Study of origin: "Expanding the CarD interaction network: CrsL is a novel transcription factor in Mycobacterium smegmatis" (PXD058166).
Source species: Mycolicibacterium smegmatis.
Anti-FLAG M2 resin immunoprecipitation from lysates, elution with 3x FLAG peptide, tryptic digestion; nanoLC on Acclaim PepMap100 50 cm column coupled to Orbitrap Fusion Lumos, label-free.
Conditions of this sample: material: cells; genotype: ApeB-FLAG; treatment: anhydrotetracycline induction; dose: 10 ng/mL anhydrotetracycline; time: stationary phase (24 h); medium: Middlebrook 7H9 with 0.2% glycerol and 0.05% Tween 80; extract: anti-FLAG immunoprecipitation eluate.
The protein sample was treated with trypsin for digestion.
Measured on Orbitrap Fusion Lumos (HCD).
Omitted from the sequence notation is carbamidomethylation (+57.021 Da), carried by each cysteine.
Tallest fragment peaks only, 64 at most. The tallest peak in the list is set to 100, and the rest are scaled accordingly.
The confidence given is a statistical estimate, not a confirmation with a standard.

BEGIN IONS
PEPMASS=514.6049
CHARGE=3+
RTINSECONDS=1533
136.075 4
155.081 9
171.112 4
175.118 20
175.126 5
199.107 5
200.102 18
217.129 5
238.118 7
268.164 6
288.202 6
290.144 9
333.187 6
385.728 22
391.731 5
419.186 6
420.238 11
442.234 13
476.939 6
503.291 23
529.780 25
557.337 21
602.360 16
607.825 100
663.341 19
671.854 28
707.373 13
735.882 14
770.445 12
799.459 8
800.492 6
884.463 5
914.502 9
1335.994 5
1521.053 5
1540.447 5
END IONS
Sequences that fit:
#1 AGAQGVGRLDVVEDR [very high]
PTMs: none
Calculated monoisotopic mass: 1540.7958 Da
Precursor mass error: -1.9 ppm
Bonds covered: 8 of 14
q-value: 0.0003
Protein match: Argininosuccinate synthase (argG, A0QYS6)
Position in protein: 248-262
Ion assignments: {"607.825": "y11^2+", "671.854": "y12^2+", "529.780": "y9^2+", "175.118": "y1", "663.341": "y12-17^2+", "200.102": "b3", "735.882": "y14^2+", "707.373": "y13^2+", "290.144": "y2", "419.186": "y3"}
Likely co-fragmented peptide: LGSPAVGIASR [z=2] - b2 171.112, y3 333.187, y5 503.291, y6 602.360, y8 770.445, y10 914.502